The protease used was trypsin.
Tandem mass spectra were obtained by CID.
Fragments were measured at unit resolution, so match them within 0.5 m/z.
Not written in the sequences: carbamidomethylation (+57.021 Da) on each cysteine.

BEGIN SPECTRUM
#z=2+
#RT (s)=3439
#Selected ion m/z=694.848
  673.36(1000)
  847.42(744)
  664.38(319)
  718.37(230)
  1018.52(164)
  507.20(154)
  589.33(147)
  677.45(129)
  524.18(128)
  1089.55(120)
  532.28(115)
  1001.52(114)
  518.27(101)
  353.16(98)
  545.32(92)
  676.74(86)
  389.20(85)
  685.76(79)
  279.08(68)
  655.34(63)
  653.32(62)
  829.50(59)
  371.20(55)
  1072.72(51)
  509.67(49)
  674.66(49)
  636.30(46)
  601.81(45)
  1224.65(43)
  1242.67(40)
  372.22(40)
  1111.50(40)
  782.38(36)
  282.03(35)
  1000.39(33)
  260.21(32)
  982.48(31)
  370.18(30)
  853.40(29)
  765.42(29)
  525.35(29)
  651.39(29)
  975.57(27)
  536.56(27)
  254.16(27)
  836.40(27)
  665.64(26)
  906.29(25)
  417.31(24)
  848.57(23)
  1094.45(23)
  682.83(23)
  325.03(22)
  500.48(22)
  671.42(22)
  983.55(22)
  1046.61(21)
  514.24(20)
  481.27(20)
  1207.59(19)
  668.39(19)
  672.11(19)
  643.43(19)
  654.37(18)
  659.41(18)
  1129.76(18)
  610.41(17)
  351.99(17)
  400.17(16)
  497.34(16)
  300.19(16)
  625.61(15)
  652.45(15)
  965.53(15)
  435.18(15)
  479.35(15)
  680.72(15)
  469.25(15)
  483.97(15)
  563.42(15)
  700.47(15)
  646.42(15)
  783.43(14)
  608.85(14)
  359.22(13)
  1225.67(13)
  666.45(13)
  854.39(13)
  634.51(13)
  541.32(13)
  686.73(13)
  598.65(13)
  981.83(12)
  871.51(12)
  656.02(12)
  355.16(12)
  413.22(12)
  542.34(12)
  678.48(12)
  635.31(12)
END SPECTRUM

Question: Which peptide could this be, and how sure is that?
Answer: EGIAK[Carbamyl]EEAEELK, good

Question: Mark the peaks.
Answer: 260.21 y2; 353.16 b4-H2O; 389.20 y3; 514.24 a5; 518.27 y4; 524.18 b5-H2O; 545.32 y9++; 589.33 y5; 601.81 y10++; 653.32 b6-H2O; 671.42 b6; 718.37 y6; 782.38 b7-H2O; 847.42 y7; 848.57 y7 isotope; 853.40 b8-H2O; 982.48 b9-H2O; 1000.39 b9; 1001.52 y8-NH3; 1018.52 y8; 1089.55 y9; 1111.50 b10-H2O; 1224.65 b11-H2O; 1225.67 b11-H2O isotope

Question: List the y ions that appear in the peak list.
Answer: y2, y3, y4, y5, y6, y7, y8, y9 and y10.

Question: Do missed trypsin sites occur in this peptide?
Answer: No.

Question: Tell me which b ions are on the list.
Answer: b6 and b9.